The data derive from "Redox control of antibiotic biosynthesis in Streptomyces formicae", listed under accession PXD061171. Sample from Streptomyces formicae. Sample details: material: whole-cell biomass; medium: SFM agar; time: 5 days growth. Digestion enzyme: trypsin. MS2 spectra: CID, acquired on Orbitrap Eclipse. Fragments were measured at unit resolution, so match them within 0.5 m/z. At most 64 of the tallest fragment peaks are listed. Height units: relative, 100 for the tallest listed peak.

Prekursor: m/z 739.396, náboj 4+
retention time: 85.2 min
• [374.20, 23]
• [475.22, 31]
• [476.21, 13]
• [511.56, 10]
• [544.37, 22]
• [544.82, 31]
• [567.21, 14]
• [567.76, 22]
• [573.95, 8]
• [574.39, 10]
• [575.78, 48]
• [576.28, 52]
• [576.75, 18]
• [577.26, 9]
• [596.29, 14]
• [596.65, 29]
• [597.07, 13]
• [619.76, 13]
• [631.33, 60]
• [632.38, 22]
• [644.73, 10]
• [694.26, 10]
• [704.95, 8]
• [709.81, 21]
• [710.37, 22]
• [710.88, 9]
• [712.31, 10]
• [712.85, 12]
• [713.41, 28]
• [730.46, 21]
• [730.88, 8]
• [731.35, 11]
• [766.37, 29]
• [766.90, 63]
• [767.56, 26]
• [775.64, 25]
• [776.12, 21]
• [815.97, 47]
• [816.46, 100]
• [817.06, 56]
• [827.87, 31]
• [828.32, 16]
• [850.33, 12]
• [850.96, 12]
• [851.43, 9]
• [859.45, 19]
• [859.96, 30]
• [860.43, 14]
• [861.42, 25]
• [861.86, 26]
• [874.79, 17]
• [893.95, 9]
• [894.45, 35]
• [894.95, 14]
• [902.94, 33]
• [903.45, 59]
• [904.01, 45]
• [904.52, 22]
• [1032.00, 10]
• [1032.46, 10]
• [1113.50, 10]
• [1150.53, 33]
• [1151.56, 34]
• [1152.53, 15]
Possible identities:
- (tmtpro)-ALFARPEDTLLVSSPC(cam)YVGVTGAAR 0.99
Modified residues: a TMTpro tag on the N-terminus and carbamidomethylation on C16 | Formula: C125[13C]7H213N33[15N]2O39S | Calculated mass: 2953.5656 Da | Bond coverage: 10 of 24 | Organism: Streptomyces formicae | Precursor neutral mass: 2953.555 Da
Fragment matches: 374.20 is y4, 475.22 is y5, 476.21 is y5 13C, 574.39 is y6, 575.78 is y11^2+, 619.76 is y12^2+, 631.33 is y7, 632.38 is y7 13C, 712.31 is y14^2+ or y8-H2O, 713.41 is y8-NH3, 730.46 is y8, 766.90 is b11^2+, 815.97 is b12^2+, 859.96 is b13^2+, 903.45 is b14^2+, 1032.00 is b16^2+, 1150.53 is y11